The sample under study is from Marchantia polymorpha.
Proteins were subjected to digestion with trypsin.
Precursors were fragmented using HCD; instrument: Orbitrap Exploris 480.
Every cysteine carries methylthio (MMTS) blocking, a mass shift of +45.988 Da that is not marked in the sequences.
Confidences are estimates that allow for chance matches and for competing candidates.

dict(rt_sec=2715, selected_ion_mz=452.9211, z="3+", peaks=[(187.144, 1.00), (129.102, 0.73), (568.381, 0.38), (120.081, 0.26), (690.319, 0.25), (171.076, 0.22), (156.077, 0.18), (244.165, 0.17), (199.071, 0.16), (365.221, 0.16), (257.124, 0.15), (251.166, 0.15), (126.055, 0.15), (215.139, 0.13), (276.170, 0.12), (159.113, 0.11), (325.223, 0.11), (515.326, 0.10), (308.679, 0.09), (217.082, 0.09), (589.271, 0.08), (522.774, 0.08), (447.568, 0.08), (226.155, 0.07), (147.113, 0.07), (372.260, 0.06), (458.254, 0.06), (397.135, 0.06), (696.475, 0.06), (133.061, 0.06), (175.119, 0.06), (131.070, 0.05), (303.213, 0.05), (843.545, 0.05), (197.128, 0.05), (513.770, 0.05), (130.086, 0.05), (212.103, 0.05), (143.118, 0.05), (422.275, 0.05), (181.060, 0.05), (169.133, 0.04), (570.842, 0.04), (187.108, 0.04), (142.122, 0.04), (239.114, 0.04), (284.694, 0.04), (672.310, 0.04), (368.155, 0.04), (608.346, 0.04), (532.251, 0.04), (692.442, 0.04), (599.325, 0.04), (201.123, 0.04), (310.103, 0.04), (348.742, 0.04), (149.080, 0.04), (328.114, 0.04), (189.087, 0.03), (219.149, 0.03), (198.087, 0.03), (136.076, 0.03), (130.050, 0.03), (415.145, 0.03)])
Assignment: (pyro)-QSESVFKPVKPK, high
Mods: cyclisation to pyroglutamate on the N-terminus
Formula: C63H101N15O18
Precursor mass error: -2.5 ppm
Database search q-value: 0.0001
Protein: Low-temperature-induced 65 kDa protein (AXG93_1921s1000, A0A176WLX3)
Location: 222-233
Annotated peaks: 147.11: y1 | 244.17: y2 | 372.26: y3 | 568.38: y5 | 284.69: y5++ | 696.48: y6 | 348.74: y6++ | 843.55: y7 | 422.28: y7++ | 515.33: y9++ | 199.07: b2 | 328.11: b3 | 415.15: b4 | 129.10: y1-H2O | 130.09: y1-NH3 | 226.16: y2-H2O | 570.84: y10-H2O++ | 181.06: b2-H2O | 310.10: b3-H2O | 397.14: b4-H2O | 171.08: a2 | 325.22: int KPV | 120.08: immonium F